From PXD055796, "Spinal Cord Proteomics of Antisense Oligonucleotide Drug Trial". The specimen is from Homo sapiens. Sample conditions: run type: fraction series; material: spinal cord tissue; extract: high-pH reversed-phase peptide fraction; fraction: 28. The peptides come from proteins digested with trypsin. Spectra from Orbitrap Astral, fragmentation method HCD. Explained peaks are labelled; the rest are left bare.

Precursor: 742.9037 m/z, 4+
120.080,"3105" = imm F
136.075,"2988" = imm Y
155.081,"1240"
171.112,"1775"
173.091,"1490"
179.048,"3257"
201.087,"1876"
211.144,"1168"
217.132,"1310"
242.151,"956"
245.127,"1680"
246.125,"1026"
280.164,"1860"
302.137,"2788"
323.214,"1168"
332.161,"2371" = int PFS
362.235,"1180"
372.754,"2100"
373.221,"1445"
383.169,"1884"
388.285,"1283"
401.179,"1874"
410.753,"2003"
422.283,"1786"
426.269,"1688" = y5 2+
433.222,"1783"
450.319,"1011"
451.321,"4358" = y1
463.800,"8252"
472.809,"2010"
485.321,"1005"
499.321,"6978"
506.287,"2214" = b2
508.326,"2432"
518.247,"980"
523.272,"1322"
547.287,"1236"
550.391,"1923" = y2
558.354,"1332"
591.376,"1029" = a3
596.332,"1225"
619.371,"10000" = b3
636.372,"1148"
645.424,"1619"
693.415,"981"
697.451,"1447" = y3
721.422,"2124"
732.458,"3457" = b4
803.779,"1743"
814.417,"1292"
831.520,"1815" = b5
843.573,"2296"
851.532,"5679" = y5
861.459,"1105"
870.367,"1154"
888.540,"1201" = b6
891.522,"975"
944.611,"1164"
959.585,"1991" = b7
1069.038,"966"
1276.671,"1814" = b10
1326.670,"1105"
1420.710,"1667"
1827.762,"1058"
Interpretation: [TMTpro]-SNIIVGADSDPFSSFYLPGFVK[TMTpro]
Certainty: secure, 99%
Runners-up: none
Chemical formula: C127[13C]14H212N26[15N]4O39; Theoretical neutral mass: 2967.5879 Da; Matched intensity: 36%; Backbone bonds with an ion: 11 of 21; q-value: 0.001; Source protein: 26S proteasome non-ATPase regulatory subunit 5 (PSMD5, Q16401); Protein's organism: Homo sapiens; Precursor neutral mass: 2967.586 Da; Specificity: one end was not made by the enzyme; Residues whose order the peaks leave open: S1-N2, D8-D10, P11-L17, P18-G19